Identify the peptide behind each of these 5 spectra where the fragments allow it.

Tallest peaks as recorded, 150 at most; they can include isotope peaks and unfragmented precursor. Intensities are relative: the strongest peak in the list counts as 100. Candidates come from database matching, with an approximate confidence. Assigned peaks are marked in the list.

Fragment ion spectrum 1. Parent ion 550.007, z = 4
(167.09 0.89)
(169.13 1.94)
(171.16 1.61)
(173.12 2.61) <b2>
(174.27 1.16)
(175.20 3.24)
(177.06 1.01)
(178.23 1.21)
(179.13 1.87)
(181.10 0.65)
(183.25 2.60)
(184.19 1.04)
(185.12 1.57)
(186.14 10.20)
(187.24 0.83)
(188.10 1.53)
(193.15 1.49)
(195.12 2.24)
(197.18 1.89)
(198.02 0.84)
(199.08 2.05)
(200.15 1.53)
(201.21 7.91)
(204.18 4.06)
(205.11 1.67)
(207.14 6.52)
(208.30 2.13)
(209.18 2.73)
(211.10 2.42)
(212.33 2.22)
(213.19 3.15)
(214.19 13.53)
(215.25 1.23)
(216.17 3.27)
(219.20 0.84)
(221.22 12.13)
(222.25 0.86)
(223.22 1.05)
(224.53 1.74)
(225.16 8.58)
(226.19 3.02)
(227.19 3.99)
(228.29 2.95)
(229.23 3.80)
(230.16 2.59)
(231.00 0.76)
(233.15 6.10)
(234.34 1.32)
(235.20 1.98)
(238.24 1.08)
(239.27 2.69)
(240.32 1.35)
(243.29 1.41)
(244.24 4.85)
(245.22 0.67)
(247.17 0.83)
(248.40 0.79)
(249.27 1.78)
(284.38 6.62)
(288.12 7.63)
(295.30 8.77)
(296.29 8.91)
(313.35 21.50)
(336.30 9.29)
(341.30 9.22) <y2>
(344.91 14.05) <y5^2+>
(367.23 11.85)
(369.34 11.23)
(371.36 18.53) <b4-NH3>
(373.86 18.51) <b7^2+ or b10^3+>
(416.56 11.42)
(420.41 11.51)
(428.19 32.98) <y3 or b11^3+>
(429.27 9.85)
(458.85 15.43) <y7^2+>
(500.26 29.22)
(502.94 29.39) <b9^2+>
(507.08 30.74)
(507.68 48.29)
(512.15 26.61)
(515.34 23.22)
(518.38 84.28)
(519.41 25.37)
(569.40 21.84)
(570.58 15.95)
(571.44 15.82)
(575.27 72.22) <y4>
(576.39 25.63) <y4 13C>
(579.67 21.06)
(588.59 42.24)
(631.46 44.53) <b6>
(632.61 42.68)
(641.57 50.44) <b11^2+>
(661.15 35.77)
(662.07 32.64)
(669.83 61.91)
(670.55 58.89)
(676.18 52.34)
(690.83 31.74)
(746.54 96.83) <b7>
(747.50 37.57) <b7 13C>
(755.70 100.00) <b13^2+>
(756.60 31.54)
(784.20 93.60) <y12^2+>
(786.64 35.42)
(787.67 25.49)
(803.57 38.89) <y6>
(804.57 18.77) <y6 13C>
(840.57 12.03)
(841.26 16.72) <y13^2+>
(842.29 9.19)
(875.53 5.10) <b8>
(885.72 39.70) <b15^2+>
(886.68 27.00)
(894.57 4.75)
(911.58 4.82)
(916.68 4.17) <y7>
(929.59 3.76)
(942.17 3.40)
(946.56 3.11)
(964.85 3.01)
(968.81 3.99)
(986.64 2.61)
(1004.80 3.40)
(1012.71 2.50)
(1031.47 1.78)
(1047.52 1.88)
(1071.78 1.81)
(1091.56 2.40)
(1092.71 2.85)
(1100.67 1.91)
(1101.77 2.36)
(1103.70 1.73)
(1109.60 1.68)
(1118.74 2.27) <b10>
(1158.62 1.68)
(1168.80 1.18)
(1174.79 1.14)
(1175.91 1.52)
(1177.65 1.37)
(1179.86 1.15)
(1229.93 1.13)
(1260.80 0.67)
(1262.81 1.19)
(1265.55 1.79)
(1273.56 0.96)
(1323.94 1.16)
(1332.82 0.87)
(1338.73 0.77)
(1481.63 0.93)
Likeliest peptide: GDSKKDDEENYLDLFSH[Carbamidomethyl]K [0.40]; else GDSKKDDEENYLD[Carbamidomethyl]LFSHK [0.10]; else GDSKKD[Carbamidomethyl]DEENYLDLFSHK [0.05]
The fragments leave the site open.

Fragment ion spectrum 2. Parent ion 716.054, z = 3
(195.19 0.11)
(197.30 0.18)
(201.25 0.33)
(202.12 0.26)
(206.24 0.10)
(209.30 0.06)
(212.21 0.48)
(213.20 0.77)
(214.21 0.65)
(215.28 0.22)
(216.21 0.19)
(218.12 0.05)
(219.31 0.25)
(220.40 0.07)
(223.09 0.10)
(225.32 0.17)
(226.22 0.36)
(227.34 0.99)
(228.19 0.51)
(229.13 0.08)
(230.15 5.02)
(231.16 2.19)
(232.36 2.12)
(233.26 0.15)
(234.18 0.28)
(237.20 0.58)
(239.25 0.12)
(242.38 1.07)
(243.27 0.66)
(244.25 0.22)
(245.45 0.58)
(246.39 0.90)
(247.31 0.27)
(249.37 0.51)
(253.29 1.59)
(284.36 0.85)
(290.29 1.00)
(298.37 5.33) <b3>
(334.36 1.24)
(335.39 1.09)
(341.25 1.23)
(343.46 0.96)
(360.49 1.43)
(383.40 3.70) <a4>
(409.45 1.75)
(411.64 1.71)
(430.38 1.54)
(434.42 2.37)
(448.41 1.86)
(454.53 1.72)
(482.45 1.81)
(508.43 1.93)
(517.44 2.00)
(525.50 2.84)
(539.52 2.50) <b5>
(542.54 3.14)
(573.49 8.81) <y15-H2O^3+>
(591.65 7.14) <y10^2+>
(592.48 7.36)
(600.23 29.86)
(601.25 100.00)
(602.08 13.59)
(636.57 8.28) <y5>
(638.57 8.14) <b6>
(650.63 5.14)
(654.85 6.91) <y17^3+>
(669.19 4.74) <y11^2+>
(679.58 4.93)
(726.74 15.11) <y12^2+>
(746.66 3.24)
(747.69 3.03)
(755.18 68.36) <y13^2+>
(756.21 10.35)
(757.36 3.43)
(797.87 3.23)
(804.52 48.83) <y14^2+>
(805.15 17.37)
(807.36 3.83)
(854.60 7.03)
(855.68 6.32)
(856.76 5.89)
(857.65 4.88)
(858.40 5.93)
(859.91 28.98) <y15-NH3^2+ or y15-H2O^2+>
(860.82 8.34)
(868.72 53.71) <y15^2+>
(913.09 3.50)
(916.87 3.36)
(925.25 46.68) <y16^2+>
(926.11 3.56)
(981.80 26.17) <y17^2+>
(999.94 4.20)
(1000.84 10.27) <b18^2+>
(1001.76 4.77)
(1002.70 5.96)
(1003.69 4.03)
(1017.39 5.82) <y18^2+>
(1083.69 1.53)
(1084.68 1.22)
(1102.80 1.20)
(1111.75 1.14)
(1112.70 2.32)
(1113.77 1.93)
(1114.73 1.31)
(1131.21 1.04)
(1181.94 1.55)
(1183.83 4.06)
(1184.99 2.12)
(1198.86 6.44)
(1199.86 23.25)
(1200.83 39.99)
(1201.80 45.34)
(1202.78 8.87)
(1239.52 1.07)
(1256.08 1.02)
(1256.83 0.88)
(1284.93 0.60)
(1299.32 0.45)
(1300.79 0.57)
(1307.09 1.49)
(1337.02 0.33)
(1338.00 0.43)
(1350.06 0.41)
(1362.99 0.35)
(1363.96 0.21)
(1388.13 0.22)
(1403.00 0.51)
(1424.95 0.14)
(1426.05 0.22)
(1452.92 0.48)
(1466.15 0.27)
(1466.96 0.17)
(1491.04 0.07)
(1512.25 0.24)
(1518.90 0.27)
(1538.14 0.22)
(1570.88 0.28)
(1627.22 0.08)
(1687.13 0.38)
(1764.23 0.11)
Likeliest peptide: LAILQVGNRDDSN[Deamidated]LYINVK [0.60]; else LAILQVGN[Deamidated]RDDSNLYINVK [0.30]
The fragments leave the site open.

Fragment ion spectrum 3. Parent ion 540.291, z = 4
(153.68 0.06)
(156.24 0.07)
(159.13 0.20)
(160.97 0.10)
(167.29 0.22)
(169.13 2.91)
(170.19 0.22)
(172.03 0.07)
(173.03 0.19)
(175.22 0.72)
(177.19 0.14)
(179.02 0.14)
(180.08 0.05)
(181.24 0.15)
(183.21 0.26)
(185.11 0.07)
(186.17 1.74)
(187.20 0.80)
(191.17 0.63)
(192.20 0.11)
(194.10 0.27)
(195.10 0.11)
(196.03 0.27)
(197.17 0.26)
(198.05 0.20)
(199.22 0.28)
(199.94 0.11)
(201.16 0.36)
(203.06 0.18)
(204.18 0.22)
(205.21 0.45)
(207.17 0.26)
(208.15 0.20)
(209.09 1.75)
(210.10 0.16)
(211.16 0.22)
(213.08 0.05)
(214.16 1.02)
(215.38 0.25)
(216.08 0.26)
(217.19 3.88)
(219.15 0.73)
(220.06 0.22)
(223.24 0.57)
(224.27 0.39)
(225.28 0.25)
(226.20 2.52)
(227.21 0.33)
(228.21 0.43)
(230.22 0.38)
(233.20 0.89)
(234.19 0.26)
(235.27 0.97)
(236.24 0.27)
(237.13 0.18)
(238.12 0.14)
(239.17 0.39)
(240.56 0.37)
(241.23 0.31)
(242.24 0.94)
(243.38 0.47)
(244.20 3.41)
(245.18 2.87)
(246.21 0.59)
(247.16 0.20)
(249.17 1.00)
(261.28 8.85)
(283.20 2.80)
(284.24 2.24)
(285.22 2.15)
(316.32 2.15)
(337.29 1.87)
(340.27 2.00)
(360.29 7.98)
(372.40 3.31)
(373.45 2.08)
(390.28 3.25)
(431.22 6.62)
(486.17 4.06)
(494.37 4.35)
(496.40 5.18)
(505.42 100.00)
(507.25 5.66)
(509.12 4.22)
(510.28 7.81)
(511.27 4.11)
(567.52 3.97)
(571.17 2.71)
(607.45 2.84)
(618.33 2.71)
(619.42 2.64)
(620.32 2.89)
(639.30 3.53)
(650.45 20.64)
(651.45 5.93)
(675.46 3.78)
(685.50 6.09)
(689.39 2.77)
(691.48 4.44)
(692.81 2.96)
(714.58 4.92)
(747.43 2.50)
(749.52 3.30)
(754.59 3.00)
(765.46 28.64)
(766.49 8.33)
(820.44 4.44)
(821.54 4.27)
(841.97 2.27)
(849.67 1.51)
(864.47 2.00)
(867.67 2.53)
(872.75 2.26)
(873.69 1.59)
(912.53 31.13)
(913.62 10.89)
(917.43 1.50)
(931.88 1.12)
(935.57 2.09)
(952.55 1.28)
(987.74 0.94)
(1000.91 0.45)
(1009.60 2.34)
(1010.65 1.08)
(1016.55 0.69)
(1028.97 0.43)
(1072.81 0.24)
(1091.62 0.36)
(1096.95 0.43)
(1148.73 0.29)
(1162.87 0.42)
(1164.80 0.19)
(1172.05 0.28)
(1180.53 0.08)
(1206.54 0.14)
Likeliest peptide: no confident match

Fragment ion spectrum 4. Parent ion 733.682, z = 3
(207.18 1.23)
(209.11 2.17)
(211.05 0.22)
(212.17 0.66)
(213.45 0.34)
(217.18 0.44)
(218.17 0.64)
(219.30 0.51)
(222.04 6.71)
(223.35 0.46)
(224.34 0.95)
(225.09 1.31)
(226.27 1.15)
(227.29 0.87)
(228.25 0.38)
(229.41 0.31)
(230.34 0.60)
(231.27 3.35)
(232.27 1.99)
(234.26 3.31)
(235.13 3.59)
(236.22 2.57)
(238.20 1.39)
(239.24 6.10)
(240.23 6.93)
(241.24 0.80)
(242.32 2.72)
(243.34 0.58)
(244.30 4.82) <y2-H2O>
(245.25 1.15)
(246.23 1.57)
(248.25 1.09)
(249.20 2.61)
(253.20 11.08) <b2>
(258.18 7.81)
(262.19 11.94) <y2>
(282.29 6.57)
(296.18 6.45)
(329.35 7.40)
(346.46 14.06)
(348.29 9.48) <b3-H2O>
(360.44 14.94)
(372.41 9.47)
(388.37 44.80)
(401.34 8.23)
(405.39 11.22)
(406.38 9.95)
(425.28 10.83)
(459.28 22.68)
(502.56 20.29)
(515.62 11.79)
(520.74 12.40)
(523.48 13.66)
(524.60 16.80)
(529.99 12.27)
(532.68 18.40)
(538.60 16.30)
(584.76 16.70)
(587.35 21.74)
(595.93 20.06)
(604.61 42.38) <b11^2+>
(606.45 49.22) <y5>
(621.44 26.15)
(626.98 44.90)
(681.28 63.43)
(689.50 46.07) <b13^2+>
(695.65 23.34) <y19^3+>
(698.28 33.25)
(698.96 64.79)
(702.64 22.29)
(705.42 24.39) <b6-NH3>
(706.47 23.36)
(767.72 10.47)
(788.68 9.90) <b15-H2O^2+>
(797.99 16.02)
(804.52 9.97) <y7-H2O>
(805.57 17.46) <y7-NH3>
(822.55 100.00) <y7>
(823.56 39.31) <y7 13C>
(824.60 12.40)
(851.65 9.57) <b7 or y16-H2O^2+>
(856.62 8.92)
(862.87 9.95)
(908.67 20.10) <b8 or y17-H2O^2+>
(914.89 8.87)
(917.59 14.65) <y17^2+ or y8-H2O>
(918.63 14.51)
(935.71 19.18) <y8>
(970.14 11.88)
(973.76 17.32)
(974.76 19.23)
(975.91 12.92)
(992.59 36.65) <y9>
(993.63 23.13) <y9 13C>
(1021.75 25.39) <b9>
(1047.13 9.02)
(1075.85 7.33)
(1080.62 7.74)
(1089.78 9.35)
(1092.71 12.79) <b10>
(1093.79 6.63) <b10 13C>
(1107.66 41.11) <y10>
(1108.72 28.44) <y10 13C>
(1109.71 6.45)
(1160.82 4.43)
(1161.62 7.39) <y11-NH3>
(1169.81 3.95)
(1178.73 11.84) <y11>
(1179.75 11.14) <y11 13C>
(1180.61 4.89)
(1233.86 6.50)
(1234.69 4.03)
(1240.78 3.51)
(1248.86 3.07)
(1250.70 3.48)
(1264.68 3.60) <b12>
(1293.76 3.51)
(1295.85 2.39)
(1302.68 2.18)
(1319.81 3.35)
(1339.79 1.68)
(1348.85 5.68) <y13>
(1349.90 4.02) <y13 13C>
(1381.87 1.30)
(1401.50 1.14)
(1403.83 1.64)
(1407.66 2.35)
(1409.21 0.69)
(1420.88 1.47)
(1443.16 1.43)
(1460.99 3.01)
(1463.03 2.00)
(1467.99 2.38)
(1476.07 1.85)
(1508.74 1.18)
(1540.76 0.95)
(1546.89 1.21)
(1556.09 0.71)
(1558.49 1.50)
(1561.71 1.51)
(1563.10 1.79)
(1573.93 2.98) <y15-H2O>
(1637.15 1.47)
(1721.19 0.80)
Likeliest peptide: DHLNKNEGLAN[Deamidated]GLSESQESR [0.98]
Matched intensity: 42%

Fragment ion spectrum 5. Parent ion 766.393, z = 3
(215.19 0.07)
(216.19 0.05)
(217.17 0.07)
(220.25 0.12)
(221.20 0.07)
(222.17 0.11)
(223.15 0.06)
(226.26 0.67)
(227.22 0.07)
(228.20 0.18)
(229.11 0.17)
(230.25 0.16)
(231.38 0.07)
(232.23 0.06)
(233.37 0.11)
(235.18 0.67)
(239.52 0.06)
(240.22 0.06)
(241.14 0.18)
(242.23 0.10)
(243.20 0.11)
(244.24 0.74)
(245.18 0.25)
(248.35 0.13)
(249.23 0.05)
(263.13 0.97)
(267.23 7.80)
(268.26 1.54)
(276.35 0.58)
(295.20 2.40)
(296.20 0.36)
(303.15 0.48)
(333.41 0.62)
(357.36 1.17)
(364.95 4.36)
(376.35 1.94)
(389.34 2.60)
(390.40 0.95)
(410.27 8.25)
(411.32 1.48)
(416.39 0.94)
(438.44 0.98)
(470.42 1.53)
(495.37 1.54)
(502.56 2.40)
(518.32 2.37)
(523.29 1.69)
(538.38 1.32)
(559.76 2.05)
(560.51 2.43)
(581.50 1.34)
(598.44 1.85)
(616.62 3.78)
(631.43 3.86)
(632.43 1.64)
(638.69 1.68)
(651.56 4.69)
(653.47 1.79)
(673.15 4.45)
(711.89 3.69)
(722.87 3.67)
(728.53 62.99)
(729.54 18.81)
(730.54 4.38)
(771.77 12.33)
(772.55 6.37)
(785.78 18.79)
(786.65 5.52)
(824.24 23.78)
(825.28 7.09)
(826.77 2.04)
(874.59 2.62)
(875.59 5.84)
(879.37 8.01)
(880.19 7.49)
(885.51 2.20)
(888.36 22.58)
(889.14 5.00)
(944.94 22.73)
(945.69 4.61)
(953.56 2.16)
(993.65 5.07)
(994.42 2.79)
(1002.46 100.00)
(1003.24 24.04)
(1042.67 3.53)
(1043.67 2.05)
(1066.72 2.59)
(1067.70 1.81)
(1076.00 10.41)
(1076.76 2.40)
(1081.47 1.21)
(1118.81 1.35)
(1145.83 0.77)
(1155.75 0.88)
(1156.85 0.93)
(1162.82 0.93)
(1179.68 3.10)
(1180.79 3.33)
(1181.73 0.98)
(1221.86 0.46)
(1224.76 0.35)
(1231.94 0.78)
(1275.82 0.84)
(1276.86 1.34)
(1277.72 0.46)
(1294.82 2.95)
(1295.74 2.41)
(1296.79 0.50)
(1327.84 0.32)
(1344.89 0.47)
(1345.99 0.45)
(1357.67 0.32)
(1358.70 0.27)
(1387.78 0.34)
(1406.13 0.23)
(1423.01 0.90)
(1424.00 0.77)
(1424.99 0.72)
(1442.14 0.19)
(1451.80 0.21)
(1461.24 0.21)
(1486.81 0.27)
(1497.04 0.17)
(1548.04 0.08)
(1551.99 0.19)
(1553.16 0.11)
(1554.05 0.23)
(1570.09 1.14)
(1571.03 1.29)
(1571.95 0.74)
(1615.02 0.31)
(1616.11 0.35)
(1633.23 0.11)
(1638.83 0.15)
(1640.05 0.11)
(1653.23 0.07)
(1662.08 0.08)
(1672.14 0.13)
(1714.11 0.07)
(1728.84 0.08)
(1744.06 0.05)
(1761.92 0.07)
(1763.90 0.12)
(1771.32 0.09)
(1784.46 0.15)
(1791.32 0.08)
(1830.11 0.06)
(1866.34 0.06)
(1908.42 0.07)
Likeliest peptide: no confident match

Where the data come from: The material is from Homo sapiens. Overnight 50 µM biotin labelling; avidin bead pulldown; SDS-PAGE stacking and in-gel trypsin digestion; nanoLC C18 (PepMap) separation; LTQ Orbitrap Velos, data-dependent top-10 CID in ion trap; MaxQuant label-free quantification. Enzymatic digestion was performed using trypsin. Data were collected on LTQ Orbitrap Velos. MS2 resolution: low (0.5 m/z tolerance).